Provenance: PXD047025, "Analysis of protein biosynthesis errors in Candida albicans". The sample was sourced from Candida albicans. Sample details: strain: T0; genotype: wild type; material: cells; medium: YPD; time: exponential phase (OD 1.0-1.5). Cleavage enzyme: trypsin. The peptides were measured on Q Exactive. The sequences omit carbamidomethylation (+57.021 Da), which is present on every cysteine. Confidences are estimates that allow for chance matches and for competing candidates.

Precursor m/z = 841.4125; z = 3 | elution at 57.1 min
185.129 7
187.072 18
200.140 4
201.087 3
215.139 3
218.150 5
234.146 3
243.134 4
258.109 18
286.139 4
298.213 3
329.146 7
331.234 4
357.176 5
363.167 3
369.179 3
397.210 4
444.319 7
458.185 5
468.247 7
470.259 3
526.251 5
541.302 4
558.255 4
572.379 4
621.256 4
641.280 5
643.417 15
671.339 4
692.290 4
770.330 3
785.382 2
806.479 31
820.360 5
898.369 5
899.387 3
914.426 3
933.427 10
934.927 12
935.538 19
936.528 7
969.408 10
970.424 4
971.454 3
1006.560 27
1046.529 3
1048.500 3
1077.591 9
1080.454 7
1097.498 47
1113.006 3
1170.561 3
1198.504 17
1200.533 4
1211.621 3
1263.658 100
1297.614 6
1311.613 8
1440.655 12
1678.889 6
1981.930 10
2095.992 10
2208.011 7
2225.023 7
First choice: ALIENIGGDAKEITQAQEDEYSK, 99%
Chemical formula: C107H172N28O42 | Calculated monoisotopic mass: 2521.2184 Da | Matched intensity: 28% | Protein: MoaB/Mog domain-containing protein (CAALFM_C603820CA, Q5A8J1) | Measured neutral mass: 2521.216 Da | Order taken from the database: A1-L2, G7-K11, T14-Q15, S22-K23
Ions assigned: 185.129 b2+; 234.146 y2+; 298.213 b3+; 329.146 internal AQE; 357.176 internal IEN; 397.210 y3+; 470.259 internal LIEN; 526.251 y4+; 541.302 b5+; 641.280 y5+; 770.330 y6+; 898.369 y7+; 934.927 y17++; 969.408 y8+; 1048.500 y19++; 1080.454 y9-NH3+; 1113.006 y20++; 1198.504 y10+; 1211.621 b12+; 1311.613 y11+; 1440.655 y12+; 1981.930 y18+; 2095.992 y19+; 2208.011 y20-NH3+; 2225.023 y20+